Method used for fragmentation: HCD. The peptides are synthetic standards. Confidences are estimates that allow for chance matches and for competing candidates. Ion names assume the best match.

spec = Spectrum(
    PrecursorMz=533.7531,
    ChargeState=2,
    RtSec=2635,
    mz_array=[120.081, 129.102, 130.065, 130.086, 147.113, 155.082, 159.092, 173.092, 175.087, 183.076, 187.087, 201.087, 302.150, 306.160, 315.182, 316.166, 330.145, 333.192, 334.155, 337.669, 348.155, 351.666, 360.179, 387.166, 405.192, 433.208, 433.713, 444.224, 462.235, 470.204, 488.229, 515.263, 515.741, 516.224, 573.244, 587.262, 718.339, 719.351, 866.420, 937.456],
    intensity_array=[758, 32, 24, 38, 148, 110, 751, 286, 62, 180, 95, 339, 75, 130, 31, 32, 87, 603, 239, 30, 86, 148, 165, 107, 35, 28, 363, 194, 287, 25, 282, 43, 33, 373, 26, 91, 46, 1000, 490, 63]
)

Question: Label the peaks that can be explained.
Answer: 147.113 (y1), 333.192 (y2), 462.235 (y3), 719.351 (y5), 360.179 (y5++), 866.420 (y6), 433.713 (y6++), 937.456 (y7), 201.087 (b2), 348.155 (b3), 129.102 (y1-H2O), 130.086 (y1-NH3), 315.182 (y2-H2O), 316.166 (y2-NH3), 444.224 (y3-H2O), 515.263 (y4-H2O), 351.666 (y5-NH3++), 183.076 (b2-H2O), 330.145 (b3-H2O), 516.224 (b4-H2O), 587.262 (b5-H2O), 173.092 (a2), 306.160 (FW-CO internal), 334.155 (FW internal), 387.166 (WAE internal), 405.192 (AFW internal), 573.244 (WAEW internal), 120.081 (imm. F), 159.092 (imm. W)

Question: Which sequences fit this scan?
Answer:
1) EAFWAEWK [almost certain, 99%]

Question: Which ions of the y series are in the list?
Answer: y1, y2, y3, y5, y6 and y7.

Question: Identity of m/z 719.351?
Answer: That peak, m/z 719.351, is y5: the last 5 residues (WAEWK), charge 1+.

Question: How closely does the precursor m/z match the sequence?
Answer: -0.3 ppm, based on a calculated m/z of 533.7533.